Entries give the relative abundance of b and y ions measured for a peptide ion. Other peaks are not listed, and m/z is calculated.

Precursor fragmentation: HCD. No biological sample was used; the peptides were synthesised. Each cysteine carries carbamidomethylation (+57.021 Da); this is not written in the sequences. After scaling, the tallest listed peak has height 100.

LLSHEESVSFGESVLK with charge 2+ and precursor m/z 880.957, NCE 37
<peaks>
147.1128 (95) = y1
227.1754 (26) = b2
260.1969 (100) = y2
359.2653 (20) = y3
446.2973 (58) = y4
451.2664 (20) = b4
580.3090 (42) = b5
632.3614 (37) = y6
709.3515 (30) = b6
724.3568 (16) = y13++
796.3835 (36) = b7
895.4520 (20) = b8
982.4840 (33) = b9
1052.5623 (21) = y10
1129.5524 (12) = b10
1181.6049 (30) = y11
1310.6475 (28) = y12
</peaks>

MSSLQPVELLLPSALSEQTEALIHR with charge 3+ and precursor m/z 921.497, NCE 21
<peaks>
306.1118 (2) = b3
312.1779 (1) = y2
419.1959 (5) = b4
547.2545 (28) = b5
743.3756 (1) = b7
776.4099 (11) = y14++
832.9520 (5) = y15++
872.4182 (1) = b8
889.4940 (5) = y16++
946.0360 (5) = y17++
985.5023 (1) = b9
1010.5573 (5) = y18++
1060.0916 (2) = y19++
1098.5863 (2) = b10
1108.6179 (100) = y20++
1172.6472 (11) = y21++
1211.6704 (2) = b11
1272.7052 (1) = y23++
1551.8125 (3) = y14
</peaks>

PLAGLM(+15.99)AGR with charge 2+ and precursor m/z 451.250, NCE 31
<peaks>
175.1190 (2) = y1
211.1441 (42) = b2
232.1404 (2) = y2
282.1812 (11) = b3
303.1775 (4) = y3
339.2027 (4) = b4
346.1814 (2) = y7++
402.7234 (2) = y8++
450.2129 (6) = y4
452.2867 (1) = b5
563.2970 (4) = y5
620.3185 (32) = y6
691.3556 (100) = y7
804.4396 (37) = y8
</peaks>